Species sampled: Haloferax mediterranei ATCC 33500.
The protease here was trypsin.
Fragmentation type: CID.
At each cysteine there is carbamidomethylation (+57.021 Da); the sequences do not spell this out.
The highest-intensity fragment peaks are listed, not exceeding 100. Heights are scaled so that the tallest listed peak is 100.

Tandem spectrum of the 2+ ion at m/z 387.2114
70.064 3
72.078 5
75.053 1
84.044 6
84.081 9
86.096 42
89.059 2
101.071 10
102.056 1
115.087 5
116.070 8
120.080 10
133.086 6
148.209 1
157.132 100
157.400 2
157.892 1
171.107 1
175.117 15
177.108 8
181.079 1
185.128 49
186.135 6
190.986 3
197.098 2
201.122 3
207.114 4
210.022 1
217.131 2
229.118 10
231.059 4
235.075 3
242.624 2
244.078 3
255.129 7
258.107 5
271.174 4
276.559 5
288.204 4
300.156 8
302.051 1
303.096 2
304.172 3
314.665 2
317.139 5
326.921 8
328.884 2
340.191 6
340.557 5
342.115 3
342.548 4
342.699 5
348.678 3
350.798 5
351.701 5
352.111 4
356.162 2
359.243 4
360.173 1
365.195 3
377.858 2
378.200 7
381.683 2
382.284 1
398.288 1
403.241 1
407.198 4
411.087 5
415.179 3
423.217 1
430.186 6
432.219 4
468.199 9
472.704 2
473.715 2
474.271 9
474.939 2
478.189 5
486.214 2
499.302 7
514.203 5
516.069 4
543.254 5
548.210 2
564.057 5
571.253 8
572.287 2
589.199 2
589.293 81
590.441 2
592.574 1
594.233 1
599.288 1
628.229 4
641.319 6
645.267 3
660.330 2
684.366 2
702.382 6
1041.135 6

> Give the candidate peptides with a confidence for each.
ALDDAIR
P(correct): 99%
Also possible: nothing close

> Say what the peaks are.
86.096,imm L/I
157.132,a2
175.117,y1
185.128,b2
201.122,internal-LD-CO
229.118,internal-LD
271.174,y2-NH3
288.204,y2
300.156,b3
359.243,y3
378.200,precursor-H2O++
415.179,b4
474.271,y4
486.214,b5
589.293,y5
684.366,y6-H2O
702.382,y6

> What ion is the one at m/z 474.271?
m/z 474.271 is due to y4, that is, the last 4 residues (DAIR), charge 1+.

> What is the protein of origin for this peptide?
Aldo/keto reductase (HFX_1244, I3R3Z7), residues 140 to 146.

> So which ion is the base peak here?
m/z 157.132, ion a2, the first 2 residues (AL), charge 1+, minus CO.